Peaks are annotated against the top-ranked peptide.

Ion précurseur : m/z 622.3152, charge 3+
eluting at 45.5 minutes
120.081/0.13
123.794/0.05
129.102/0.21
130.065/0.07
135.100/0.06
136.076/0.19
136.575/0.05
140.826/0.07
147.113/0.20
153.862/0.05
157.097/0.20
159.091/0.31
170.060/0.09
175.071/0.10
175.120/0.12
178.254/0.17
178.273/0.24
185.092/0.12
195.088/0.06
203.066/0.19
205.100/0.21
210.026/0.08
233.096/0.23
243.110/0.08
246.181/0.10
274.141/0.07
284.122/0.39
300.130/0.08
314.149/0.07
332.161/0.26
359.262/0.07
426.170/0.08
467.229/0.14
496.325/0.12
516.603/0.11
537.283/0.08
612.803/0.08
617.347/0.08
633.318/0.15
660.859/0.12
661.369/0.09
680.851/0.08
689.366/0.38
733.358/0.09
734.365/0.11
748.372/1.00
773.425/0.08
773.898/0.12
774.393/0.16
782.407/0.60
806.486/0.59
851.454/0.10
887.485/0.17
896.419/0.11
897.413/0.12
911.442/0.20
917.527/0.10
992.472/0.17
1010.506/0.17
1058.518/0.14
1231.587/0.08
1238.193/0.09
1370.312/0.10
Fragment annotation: 782.407 = y15++; 806.486 = y7; 284.122 = b3-H2O; 689.366 = y14++; 159.091 = Imm-W; 129.102 = y1-H2O; 147.113 = y1; 203.066 = b2; 496.325 = y4; 660.859 = y13++; 773.898 = y15-NH3++; 246.181 = y2; 917.527 = y8-NH3; 175.071 = a2; 300.130 = internal GGGQ; 617.347 = y12++; 243.110 = internal GGQ; 680.851 = y14-NH3++; 359.262 = y3; 314.149 = internal GQQ; 274.141 = a3
Best hit: DSVWGSGGGQQPVNHLVK, probability 0.99
Elemental formula: C81H125N25O26; Calculated mass: 1863.9228 Da; Precursor error: +0.5 ppm; Intensity explained: 40%; Backbone bonds with an ion: 10 of 17

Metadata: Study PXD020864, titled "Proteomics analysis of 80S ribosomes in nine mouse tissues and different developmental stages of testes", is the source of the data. The sample analysed here came from Mus musculus. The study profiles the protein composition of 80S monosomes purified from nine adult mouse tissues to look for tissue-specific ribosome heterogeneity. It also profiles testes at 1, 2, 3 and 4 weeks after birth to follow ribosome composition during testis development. Conditions of this sample: material: kidney; time: adult; extract: 80S ribosome (monosome) proteins. Peptides were produced with trypsin as the protease. Measured on Orbitrap Fusion Lumos (HCD).